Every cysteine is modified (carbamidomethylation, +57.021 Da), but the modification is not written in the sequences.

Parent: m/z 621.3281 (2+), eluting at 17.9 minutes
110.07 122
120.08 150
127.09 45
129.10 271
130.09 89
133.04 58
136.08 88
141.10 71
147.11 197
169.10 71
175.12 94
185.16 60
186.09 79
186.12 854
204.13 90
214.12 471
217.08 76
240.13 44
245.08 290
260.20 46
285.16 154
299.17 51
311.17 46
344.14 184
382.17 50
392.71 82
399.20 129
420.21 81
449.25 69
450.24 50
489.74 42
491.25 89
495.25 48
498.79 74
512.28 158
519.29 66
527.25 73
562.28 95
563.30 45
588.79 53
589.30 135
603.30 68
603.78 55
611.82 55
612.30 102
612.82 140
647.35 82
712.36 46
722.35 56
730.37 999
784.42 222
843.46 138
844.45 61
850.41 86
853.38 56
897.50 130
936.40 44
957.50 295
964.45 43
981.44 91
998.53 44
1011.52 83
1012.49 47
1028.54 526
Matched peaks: 147.11 y1 +K, 204.13 y2 +G, 420.21 y4 +TD, 491.25 y5 +A, 562.28 y6 +A, 730.37 y8 +PA, 843.46 y9 +L, 957.50 y10 +N, 1028.54 y11 +A, 214.12 b2 +NV, 285.16 b3 +A, 399.20 b4 +N, 512.28 b5 +L, 129.10 y1-H2O, 130.09 y1-NH3, 712.36 y8-H2O, 1011.52 y11-NH3, 382.17 b4-NH3, 495.25 b5-NH3, 186.12 a2, 612.82 precursor-NH3^2+, 141.10 internal PA-CO, 169.10 internal PA, 186.09 internal AN, 217.08 internal TD, 240.13 internal PAA, 299.17 internal ANL, 311.17 internal PAAA, 527.25 internal PAAATD
Best hit: NVANLPAAATDGK
Match probability: 0.99
PTMs: none | Calculated mass: 1240.6412 Da | Mass error: +0.4 ppm | Backbone bonds with an ion: 9 of 12 | Neutral mass: 1240.642 Da | Residues the ladder does not order: N1-V2, P6-A7, T10-D11

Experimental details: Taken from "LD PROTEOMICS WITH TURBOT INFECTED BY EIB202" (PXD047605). Source species: Scophthalmus maximus. The sample: material: liver lipid droplets; time: 48 hours post-injection; treatment: PBS injection (control). Enzyme used for proteolysis: trypsin. The instrument was Q Exactive HF, and the fragmentation method was HCD.